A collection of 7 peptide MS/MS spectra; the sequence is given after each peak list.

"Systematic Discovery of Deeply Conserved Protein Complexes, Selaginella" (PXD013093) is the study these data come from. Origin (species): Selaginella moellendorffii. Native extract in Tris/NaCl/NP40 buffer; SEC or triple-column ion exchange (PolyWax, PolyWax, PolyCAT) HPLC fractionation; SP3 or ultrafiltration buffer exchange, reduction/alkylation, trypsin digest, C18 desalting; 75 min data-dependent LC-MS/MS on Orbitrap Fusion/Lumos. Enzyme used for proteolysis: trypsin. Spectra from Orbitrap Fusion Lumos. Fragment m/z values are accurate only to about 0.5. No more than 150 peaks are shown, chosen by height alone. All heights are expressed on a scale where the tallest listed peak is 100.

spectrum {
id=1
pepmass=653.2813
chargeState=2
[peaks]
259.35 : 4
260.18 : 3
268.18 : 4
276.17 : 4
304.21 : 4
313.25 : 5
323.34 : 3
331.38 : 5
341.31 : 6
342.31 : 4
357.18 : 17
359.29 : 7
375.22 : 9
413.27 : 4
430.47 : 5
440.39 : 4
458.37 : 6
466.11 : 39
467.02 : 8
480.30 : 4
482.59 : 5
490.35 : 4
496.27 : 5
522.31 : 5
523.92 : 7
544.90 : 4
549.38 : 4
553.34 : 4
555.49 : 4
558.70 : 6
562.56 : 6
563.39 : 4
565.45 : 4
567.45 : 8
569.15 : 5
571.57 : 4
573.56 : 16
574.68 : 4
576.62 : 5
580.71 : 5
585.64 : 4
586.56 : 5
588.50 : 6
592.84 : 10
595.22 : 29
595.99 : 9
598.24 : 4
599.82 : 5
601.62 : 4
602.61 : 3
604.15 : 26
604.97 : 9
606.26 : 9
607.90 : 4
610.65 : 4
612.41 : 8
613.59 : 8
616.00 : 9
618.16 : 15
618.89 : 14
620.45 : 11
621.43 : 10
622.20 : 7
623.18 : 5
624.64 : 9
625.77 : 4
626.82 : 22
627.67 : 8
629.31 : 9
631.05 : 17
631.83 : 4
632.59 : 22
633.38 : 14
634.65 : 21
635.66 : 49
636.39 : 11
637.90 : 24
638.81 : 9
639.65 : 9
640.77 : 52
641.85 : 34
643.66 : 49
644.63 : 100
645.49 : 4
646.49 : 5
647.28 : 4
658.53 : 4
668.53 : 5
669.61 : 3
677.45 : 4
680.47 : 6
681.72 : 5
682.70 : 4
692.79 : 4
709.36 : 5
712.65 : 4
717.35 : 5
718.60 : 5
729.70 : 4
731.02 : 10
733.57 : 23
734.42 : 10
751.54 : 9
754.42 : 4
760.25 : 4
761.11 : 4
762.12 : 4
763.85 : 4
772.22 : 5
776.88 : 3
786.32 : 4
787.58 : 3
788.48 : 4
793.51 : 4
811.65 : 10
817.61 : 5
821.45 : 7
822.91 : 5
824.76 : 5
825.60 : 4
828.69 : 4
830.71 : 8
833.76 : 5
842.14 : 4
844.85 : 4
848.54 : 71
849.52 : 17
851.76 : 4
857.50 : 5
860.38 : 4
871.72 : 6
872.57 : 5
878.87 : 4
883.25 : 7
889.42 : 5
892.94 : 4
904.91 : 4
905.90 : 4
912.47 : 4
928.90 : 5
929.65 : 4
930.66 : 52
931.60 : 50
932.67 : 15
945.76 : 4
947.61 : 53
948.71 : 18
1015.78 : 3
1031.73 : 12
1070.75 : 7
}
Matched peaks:
562.56 y4
733.57 y6 +GN
848.54 y7 +D
947.61 y8 +V
567.45 y10++ +SV
359.29 b4
458.37 b5 +V
573.56 b6 +D
341.31 b4-H2O
440.39 b5-H2O
612.41 b7-H2O
331.38 a4
644.63 parent-H2O++
574.68 b6 isotope
734.42 y6 isotope
849.52 y7 isotope
948.71 y8 isotope
Possible identities:
1. GDSVVDGNEEER	98%
Precursor mass error: -0.0 ppm | Cleavages seen: 5 of 11

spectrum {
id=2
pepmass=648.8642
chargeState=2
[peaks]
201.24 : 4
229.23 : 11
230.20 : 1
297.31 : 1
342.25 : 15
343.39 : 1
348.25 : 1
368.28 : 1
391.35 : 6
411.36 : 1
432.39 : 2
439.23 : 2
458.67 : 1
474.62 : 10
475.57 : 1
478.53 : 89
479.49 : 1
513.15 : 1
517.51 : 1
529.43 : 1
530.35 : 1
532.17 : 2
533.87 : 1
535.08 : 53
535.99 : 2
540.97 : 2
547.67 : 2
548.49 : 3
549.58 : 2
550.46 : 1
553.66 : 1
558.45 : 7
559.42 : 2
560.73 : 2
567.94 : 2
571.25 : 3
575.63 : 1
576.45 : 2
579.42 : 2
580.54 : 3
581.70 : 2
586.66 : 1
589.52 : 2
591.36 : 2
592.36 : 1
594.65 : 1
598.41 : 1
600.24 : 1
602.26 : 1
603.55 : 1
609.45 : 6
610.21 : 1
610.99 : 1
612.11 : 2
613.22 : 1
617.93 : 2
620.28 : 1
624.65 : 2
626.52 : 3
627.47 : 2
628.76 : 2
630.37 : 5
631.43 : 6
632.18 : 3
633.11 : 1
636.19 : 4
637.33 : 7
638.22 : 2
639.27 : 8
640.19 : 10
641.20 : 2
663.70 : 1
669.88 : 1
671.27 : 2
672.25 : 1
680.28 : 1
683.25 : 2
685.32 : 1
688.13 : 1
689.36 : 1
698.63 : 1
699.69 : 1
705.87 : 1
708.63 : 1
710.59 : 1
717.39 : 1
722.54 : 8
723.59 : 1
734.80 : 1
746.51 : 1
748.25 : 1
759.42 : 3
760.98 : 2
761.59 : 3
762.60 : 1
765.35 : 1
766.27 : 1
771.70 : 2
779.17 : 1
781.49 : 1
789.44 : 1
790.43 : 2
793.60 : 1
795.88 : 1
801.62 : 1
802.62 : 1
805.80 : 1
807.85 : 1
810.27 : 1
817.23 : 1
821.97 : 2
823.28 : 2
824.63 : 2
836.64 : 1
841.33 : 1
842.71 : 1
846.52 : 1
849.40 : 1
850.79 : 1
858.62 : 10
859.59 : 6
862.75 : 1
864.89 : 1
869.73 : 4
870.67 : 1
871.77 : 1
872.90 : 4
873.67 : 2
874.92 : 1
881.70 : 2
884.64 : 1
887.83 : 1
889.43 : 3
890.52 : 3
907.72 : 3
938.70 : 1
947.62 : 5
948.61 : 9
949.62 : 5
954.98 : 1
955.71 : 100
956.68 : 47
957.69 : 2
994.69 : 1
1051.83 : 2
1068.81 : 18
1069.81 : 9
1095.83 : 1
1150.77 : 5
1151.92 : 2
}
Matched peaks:
474.62 y4
761.59 y6 +WT
858.62 y7 +P
955.71 y8 +P
478.53 y8++
1068.81 y9 +L
535.08 y9++
229.23 b2 +VE
342.25 b3 +L
722.54 b6 +PPW
1150.77 b10
558.45 y5-NH3
201.24 a2
640.19 parent-H2O++
475.57 y4 isotope
559.42 y5-NH3 isotope
723.59 b6 isotope
762.60 y6 isotope
859.59 y7 isotope
956.68 y8 isotope
1069.81 y9 isotope
1151.92 b10 isotope
Possible identities:
1. VELPPWTDIVK	99%
Precursor mass error: +1.0 ppm | Cleavages seen: 7 of 10 | Protein: 40S ribosomal protein S19 (SELMODRAFT_153225, D8S7K0)

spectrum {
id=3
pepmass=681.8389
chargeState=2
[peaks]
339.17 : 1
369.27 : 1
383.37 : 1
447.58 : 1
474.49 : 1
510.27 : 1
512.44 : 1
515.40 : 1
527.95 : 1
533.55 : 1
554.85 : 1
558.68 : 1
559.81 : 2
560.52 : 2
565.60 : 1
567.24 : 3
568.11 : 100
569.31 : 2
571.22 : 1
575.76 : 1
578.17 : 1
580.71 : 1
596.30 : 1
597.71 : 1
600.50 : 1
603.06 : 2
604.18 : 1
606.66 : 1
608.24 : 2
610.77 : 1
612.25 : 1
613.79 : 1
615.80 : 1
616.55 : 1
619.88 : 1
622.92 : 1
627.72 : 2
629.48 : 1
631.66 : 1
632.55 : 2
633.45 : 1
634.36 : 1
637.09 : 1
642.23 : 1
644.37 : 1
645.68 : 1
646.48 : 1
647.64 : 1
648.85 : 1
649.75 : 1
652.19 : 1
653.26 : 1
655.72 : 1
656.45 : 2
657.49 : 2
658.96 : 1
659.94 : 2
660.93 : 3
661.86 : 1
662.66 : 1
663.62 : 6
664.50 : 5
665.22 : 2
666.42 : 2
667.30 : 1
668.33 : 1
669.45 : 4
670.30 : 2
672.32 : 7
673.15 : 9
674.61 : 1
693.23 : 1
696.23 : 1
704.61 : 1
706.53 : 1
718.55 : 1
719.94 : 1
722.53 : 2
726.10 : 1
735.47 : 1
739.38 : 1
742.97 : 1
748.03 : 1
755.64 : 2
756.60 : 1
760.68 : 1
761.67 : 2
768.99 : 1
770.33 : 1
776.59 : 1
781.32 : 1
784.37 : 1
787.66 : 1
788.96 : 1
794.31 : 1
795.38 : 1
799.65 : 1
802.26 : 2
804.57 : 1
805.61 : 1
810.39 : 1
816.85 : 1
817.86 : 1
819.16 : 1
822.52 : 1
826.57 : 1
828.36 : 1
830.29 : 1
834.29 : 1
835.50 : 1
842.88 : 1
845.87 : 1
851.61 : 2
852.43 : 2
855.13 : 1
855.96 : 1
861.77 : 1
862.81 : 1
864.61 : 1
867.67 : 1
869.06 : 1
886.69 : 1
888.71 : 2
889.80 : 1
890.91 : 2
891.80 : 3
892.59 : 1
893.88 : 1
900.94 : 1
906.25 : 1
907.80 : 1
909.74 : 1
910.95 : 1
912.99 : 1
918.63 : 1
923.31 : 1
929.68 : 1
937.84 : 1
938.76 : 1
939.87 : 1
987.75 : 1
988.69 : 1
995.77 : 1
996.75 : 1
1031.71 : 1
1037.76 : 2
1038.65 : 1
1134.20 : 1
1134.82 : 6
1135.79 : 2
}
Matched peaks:
1134.82 y9
568.11 y9++
673.15 parent-H2O++
1135.79 y9 isotope
Possible identities:
1. DIPWENYLNAK	98%
Precursor mass error: +1.2 ppm | Cleavages seen: 1 of 10

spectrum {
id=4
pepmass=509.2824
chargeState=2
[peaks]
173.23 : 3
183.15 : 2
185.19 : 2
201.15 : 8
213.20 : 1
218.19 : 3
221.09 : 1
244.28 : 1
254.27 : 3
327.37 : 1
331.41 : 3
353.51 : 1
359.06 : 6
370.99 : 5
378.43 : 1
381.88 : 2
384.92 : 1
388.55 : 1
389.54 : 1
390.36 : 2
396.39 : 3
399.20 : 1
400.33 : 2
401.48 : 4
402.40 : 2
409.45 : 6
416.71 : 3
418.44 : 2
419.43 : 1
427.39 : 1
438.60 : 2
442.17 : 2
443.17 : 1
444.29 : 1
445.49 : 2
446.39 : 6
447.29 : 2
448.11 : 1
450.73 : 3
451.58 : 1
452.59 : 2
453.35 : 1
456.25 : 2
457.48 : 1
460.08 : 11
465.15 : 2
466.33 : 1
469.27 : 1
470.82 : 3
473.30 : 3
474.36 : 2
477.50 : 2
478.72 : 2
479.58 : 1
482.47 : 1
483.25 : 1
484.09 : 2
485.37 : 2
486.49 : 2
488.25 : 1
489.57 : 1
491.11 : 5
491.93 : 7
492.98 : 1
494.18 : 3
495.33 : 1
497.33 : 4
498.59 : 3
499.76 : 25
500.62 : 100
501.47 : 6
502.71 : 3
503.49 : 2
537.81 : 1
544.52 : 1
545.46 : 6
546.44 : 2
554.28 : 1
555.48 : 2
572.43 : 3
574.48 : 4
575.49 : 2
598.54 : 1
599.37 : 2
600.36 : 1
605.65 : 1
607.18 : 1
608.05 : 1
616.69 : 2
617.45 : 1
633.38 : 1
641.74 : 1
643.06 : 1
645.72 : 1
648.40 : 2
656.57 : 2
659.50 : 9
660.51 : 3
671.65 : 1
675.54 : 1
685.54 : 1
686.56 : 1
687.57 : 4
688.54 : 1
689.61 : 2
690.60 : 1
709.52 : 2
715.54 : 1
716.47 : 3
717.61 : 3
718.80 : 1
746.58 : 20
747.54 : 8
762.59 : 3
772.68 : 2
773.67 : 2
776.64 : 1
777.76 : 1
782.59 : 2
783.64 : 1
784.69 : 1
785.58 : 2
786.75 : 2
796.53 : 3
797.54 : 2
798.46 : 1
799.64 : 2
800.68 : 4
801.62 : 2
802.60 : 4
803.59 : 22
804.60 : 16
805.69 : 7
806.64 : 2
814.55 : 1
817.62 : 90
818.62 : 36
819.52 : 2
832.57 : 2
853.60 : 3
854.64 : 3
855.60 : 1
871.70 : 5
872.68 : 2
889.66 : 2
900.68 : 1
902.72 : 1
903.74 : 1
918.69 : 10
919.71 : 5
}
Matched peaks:
218.19 y2 +AK
446.39 y4 +DI
545.46 y5 +V
659.50 y6 +N
746.58 y7 +S
817.62 y8 +A
918.69 y9 +T
460.08 y9++
473.30 b5
572.43 b6 +V
687.57 b7 +D
871.70 b9 +IA
799.64 y8-H2O
183.15 b2-H2O
254.27 b3-H2O
456.25 b5-NH3
555.48 b6-NH3
782.59 b8-H2O
853.60 b9-H2O
854.64 b9-NH3
173.23 a2
500.62 parent-H2O++
447.29 y4 isotope
546.44 y5 isotope
660.51 y6 isotope
688.54 b7 isotope
747.54 y7 isotope
783.64 b8-H2O isotope
818.62 y8 isotope
855.60 b9-NH3 isotope
872.68 b9 isotope
919.71 y9 isotope
Possible identities:
1. VTASNVDIAK	99%
Precursor mass error: +0.0 ppm | Cleavages seen: 9 of 9

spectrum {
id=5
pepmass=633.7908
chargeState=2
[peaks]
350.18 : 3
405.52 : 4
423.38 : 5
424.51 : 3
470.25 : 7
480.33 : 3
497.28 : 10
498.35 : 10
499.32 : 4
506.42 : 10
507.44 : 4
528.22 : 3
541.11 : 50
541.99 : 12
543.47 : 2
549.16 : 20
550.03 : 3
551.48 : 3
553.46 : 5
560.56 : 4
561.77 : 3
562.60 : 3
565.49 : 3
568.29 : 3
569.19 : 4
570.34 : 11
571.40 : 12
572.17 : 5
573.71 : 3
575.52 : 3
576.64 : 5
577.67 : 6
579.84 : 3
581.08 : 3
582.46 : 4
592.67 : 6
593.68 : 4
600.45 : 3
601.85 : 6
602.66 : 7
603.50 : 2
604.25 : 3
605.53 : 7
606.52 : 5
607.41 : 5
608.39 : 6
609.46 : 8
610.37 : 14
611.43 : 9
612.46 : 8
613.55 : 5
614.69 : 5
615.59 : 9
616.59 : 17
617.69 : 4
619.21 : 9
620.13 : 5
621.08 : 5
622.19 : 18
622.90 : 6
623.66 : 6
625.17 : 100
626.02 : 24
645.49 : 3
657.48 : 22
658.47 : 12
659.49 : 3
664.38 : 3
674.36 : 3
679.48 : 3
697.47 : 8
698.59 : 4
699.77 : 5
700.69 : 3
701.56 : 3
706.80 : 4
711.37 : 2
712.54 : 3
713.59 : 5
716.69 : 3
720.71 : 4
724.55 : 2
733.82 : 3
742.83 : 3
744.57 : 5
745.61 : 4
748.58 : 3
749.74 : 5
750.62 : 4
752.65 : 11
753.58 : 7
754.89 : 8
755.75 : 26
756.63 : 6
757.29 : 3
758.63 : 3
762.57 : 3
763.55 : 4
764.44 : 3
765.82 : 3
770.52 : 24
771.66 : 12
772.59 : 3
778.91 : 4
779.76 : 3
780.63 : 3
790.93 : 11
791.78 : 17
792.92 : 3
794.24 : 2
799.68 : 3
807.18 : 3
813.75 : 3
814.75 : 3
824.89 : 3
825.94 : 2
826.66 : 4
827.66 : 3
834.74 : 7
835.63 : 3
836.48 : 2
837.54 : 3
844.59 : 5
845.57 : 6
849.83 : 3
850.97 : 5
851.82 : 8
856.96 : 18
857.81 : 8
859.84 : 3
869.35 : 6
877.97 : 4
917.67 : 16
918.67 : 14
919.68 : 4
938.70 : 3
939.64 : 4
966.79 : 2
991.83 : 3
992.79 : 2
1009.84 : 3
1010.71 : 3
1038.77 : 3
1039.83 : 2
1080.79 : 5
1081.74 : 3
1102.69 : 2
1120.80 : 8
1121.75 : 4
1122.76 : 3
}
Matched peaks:
423.38 y3 +FEK
570.34 y4 +F
657.48 y5 +S
770.52 y6 +L
917.67 y7 +M(ox)
541.11 y8++ +Y
350.18 b3 +DAY
497.28 b4 +M(ox)
610.37 b5 +L
697.47 b6 +S
625.17 parent-H2O++
658.47 y5 isotope
698.59 b6 isotope
771.66 y6 isotope
Possible identities:
1. DAYM(ox)LSFFEK	99%
Precursor mass error: +2.5 ppm | Cleavages seen: 6 of 9

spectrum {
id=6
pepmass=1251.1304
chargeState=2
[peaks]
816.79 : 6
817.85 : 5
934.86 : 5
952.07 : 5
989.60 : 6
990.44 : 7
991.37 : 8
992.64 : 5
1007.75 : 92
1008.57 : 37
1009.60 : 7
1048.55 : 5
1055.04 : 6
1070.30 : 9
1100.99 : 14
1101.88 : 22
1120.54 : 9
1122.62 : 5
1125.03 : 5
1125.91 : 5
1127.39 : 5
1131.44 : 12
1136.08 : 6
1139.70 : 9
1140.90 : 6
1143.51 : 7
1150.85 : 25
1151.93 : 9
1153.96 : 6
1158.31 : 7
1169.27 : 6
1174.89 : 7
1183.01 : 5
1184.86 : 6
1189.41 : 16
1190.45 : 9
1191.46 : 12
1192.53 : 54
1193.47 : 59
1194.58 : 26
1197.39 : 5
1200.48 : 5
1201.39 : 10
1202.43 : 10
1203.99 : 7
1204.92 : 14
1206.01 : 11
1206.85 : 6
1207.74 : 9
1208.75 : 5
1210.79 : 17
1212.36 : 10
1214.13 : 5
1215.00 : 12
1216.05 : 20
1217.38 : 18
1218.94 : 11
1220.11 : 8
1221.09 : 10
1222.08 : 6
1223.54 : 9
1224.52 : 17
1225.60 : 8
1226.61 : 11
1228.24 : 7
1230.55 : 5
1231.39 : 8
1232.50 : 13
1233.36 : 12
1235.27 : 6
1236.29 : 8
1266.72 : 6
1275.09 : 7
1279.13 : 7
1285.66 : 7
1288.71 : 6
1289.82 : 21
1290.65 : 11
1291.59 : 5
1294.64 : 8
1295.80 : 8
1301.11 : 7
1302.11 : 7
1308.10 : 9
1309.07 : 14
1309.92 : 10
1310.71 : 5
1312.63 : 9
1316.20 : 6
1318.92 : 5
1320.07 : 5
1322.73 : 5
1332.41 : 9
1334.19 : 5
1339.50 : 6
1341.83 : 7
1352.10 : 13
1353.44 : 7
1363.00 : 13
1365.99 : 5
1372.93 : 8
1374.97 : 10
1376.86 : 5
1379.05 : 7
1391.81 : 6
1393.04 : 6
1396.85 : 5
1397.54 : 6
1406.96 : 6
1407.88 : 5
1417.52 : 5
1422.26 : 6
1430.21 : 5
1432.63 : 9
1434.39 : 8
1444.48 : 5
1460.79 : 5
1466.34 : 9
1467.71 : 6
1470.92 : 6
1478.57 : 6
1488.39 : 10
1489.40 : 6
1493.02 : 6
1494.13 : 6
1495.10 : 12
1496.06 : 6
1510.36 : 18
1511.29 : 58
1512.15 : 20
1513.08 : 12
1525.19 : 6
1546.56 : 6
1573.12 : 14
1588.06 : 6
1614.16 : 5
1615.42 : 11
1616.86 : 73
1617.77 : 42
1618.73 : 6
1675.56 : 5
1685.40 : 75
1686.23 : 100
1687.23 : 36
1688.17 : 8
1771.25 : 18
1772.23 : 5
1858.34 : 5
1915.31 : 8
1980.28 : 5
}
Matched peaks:
934.86 y9
1150.85 y11 +SE
1363.00 y13 +LV
1573.12 y15 +PI
1771.25 y17 +PT
1915.31 y19 +GS
1101.88 y22++ +SSL
1139.70 b12
1352.10 b14 +LV
1140.90 b12 isotope
1151.93 y11 isotope
1772.23 y17 isotope
Possible identities:
1. DAISSLGSPTPILVSEGANTMDIGR	90%
Precursor mass error: -0.7 ppm | Cleavages seen: 7 of 24 | Protein: 2-hydroxyacyl-CoA lyase (SELMODRAFT_178690, D8SCU7)

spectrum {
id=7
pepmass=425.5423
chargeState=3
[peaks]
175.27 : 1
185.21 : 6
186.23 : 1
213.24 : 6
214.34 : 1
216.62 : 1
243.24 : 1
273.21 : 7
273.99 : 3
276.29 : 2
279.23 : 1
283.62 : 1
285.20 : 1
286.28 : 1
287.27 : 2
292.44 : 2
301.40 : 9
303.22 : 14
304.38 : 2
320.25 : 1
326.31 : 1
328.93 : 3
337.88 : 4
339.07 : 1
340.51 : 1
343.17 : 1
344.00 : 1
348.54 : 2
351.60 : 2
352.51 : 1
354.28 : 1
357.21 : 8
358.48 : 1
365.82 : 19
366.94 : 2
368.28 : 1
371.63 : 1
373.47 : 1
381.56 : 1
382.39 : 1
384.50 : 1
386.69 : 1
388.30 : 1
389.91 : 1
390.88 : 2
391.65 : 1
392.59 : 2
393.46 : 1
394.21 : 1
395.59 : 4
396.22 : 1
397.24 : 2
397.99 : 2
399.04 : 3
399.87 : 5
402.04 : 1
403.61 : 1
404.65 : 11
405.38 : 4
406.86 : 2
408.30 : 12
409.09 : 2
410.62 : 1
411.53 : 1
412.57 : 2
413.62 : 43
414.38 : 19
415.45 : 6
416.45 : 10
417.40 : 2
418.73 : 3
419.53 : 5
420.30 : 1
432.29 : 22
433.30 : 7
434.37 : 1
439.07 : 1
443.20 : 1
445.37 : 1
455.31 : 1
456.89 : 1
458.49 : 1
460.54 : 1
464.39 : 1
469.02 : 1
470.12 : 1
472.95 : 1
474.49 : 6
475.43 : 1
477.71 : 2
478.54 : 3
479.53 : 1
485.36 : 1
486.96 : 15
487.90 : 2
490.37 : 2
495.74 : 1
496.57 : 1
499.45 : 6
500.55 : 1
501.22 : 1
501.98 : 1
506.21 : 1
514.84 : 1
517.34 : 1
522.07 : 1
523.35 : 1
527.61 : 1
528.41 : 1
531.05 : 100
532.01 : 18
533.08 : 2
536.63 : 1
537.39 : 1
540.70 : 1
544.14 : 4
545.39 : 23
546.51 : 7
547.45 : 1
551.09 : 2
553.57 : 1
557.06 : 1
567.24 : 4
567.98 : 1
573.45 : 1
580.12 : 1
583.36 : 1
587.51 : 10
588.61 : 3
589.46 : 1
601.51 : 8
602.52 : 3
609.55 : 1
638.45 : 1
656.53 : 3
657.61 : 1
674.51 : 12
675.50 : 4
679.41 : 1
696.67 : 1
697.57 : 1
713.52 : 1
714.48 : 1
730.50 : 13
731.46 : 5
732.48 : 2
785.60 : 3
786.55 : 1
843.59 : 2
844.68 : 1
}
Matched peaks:
303.22 y2 +QR
432.29 y3 +E
545.39 y4 +L
674.51 y5 +E
337.88 y5++
601.51 b5
301.40 b5++
730.50 b6 +E
365.82 b6++
843.59 b7 +L
551.09 b9++ +EQ
413.62 b7-H2O++
486.96 b8++ or y8-H2O++
433.30 y3 isotope
546.51 y4 isotope
602.52 b5 isotope
675.50 y5 isotope
731.46 b6 isotope
844.68 b7 isotope
Possible identities:
1. FHSTQELEQR	99%
Precursor mass error: -0.0 ppm | Cleavages seen: 5 of 9